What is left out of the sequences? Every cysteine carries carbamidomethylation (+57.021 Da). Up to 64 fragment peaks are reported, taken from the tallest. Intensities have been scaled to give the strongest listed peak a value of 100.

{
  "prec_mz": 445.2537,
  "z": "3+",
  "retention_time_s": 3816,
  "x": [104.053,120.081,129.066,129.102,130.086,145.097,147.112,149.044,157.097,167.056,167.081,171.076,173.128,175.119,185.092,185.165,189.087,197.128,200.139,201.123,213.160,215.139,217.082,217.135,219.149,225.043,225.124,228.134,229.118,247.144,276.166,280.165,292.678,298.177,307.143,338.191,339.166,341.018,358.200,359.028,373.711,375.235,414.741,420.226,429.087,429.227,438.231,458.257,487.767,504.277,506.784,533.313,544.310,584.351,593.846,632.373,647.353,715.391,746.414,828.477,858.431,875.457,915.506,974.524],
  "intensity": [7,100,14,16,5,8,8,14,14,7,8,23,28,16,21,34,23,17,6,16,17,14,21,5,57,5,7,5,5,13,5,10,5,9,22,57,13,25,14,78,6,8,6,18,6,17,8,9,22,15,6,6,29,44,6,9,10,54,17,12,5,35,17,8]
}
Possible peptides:
1. FVLVENKEVTR | 0.99
PTMs: none
Molecular formula: C60H100N16O18
Share of listed intensity explained: 34%
Bond coverage: 10 of 10
Source protein: Starch-binding domain-containing protein 1 (Stbd1, Q8C7E7)
Position in protein: 303-313
Species: Mus musculus
Residues the ladder does not order: none
Peak annotations:
| m/z | ion |
|---|---|
| 120.08 | F immonium |
| 175.12 | y1 |
| 219.15 | a2 |
| 247.14 | b2 |
| 276.17 | y2 |
| 373.71 | y6++ |
| 375.24 | y3 |
| 429.23 | y7-H2O++ |
| 438.23 | y7++ |
| 458.26 | int. KEVT |
| 487.77 | y8++ |
| 504.28 | y4 |
| 544.31 | y9++ |
| 593.85 | y10++ |
| 632.37 | y5 |
| 746.41 | y6 |
| 858.43 | y7-NH3 |
| 875.46 | y7 |
| 974.52 | y8 |

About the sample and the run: The sample was prepared from Mus musculus. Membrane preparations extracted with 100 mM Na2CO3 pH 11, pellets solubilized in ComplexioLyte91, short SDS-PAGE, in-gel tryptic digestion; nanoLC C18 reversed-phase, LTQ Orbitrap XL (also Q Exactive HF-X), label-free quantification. Conditions of this sample: genotype: wild type; material: skeletal muscle; extract: integral membrane fraction (carbonate-extracted); time: adult. Digestion of the proteins employed trypsin.